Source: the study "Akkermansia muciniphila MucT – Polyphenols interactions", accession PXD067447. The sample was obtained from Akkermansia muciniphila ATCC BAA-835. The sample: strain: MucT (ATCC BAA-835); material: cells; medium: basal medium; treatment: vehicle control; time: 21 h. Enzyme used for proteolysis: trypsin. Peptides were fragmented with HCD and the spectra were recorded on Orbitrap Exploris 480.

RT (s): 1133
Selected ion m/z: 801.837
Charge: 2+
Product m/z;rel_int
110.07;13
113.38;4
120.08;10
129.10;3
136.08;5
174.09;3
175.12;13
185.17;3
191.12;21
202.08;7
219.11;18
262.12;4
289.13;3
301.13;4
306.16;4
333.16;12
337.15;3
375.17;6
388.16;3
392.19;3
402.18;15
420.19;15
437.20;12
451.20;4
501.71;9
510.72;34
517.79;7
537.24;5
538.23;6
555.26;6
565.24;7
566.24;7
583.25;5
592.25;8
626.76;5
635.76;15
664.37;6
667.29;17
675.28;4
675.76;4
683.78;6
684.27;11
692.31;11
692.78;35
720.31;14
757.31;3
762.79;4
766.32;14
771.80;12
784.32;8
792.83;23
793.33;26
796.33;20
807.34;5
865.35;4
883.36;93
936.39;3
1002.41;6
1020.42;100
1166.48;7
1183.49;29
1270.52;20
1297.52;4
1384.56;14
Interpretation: AFNSYHSETEMMR
Match probability: 99%
Molecular formula: C67H99N19O23S2 | Theoretical neutral mass: 1601.6603 Da | From protein: Glycine dehydrogenase (decarboxylating) (gcvP, B2UNH4) | Protein positions: 466-478 | Protein's organism: Akkermansia muciniphila | Order taken from the database: none
Explained peaks:
ion	m/z
y(1)	175.12
y(2)	306.16
y(3)	437.20
y(4)	566.24
y(5)	667.29
y(6)	796.33
y(7)	883.36
y(8)	1020.42
y(8)(2+)	510.72
y(9)	1183.49
y(9)(2+)	592.25
y(10)	1270.52
y(10)(2+)	635.76
y(11)	1384.56
y(11)(2+)	692.78
y(12)(2+)	766.32
b(2)	219.11
b(3)	333.16
b(4)	420.19
b(5)	583.25
b(6)	720.31
b(7)	807.34
b(8)	936.39
b(10)	1166.48
b(11)	1297.52
y(2)-NH3	289.13
y(7)-H2O	865.35
y(8)-H2O	1002.41
y(8)-H2O(2+)	501.71
y(10)-H2O(2+)	626.76
y(11)-H2O(2+)	683.78
y(11)-NH3(2+)	684.27
y(12)-H2O(2+)	757.31
b(4)-H2O	402.18
b(5)-H2O	565.24
a(2)	191.12
a(4)	392.19
a(5)	555.26
a(6)	692.31
parent-H2O(2+)	792.83
parent-NH3(2+)	793.33
int. NS-CO	174.09
int. NS	202.08
int. FN	262.12
int. YH	301.13
int. SYH	388.16
Imm-H	110.07
Imm-F	120.08
Imm-Y	136.08